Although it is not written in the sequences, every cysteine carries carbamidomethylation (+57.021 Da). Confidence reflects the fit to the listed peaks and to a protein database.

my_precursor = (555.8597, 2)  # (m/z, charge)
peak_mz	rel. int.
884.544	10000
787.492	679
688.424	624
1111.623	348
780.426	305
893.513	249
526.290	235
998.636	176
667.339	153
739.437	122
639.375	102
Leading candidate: IIPVDK(hib)LVK (confidence 35%)
Observed mass: 1109.705 Da
Ions assigned: y5 688.424, y6 787.492, y7 884.544, internal PVDK(hib) 526.290, internal PVDK(hib)L 639.375

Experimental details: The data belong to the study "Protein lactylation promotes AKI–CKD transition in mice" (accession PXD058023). Taxonomy: Mus musculus. Enzyme: trypsin. Spectrometer: timsTOF Pro. Fragments with a clear isotope pattern were recalculated as singly charged ions.